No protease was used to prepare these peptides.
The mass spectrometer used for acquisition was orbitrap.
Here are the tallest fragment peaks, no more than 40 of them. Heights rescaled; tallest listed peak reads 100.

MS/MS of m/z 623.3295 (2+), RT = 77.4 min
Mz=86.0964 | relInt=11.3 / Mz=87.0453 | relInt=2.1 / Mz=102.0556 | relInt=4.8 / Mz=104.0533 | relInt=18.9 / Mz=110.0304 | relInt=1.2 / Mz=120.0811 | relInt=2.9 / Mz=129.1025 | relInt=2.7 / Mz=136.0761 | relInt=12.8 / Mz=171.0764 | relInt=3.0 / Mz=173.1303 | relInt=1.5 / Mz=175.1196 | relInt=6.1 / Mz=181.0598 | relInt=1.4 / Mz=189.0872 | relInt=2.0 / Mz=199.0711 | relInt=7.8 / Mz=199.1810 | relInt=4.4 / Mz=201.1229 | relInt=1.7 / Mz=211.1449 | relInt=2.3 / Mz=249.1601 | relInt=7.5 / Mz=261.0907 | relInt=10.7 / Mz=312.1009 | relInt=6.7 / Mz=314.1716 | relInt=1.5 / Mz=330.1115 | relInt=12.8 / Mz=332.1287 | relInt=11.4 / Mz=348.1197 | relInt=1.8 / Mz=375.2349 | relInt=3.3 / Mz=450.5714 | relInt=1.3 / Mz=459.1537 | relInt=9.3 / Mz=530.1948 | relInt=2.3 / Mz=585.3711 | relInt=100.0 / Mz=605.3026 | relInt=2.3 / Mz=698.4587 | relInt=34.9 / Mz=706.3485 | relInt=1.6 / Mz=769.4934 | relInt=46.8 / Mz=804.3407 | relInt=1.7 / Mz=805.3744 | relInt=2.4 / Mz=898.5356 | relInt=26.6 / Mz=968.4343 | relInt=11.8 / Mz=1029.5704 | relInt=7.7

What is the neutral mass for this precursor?
1244.644 Da, where the mass equals 2 times (m/z − 1.00728).

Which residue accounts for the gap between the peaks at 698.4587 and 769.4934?
A residue mass of 71.0371, that of alanine (A), matches the observed gap of 71.0347.

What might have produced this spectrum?
* ESMEALPILSR (confidence 99%)

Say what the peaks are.
86.0964 = imm. L/I, 102.0556 = a1, 104.0533 = imm. M, 173.1303 = internal-LS-CO, 175.1196 = y1, 189.0872 = a2, 199.0711 = b2-H2O, 201.1229 = internal-LS, 211.1449 = internal-LP, 261.0907 = internal-ME, 314.1716 = internal-EAL, 330.1115 = b3-H2O, 332.1287 = internal-MEA, 348.1197 = b3, 375.2349 = y3, 459.1537 = b4-H2O, 530.1948 = b5-H2O, 585.3711 = y5, 698.4587 = y6, 769.4934 = y7, 898.5356 = y8, 1029.5704 = y9

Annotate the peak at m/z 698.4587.
The m/z 698.4587 peak is y6, meaning the last 6 residues (LPILSR), charge 1+.

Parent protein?
Calmodulin-regulated spectrin-associated protein 1 (CAMSAP1, Q5T5Y3), residues 1426 to 1436.